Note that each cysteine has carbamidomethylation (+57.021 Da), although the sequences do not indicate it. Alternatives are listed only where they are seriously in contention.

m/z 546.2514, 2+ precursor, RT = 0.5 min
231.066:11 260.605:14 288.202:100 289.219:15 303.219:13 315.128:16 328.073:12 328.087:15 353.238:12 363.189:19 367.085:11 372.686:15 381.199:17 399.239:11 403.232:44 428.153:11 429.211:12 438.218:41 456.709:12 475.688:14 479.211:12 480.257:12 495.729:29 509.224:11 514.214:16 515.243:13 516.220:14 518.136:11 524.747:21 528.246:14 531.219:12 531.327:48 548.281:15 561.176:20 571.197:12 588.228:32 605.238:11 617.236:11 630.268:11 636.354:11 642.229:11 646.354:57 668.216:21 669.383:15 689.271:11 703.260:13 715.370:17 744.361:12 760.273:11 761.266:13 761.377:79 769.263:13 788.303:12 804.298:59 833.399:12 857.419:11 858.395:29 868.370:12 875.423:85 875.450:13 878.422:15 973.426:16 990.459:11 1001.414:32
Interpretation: TDNDDKDIR
Confidence: 99%
Mods: none
Theoretical neutral mass: 1090.4891 Da
Assigned peaks: 288.20 y2 +IR, 403.23 y3 +D, 531.33 y4 +K, 646.35 y5 +D, 761.38 y6 +D, 381.20 y6++, 875.42 y7 +N, 438.22 y7++, 990.46 y8 +D, 495.73 y8++, 561.18 b5, 689.27 b6 +K, 804.30 b7 +D, 744.36 y6-NH3, 372.69 y6-NH3++, 857.42 y7-H2O, 858.40 y7-NH3, 429.21 y7-H2O++, 973.43 y8-NH3

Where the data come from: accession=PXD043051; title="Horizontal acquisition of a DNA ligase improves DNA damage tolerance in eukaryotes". Species: Adineta vaga. Proteins were proteolysed with trypsin. Spectra from timsTOF Pro.